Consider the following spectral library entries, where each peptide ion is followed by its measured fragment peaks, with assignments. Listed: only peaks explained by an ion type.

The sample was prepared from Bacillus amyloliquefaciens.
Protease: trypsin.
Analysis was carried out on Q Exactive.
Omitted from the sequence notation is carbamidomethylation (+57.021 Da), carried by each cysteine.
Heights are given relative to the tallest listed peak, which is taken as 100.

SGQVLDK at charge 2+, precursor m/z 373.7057
101.071 49 imm Q
117.066 43 a2+
129.102 100 y1-H2O+
130.086 49 y1-NH3+
145.061 45 b2+
147.113 81 y1+
244.129 12 y2-H2O+
262.140 80 y2+
273.119 23 b3+
285.155 12 int(GQV)
292.674 17 y5-H2O++
321.677 7 y6-NH3++
474.292 40 y4+
584.340 6 y5-H2O+
585.324 29 y5-NH3+
602.351 11 y5+
642.345 12 y6-NH3+
659.371 28 y6+
How sure: strong, 95%

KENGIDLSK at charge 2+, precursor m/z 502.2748
101.107 5 a1+
102.056 4 imm E
129.102 100 y1-H2O+
130.087 25 y1-NH3+
147.113 49 y1+
216.135 6 y2-H2O+
234.145 32 y2+
240.135 14 b2-H2O+
258.145 4 b2+
347.229 16 y3+
355.163 4 b3-NH3+
400.184 6 int(NGID)
462.258 11 y4+
493.765 13 precursor-NH3++
632.362 5 y6+
640.297 4 b6-NH3+
657.320 16 b6+
746.403 20 y7+
770.401 3 b7+
857.438 5 b8+
875.452 25 y8+
How sure: very strong, 99%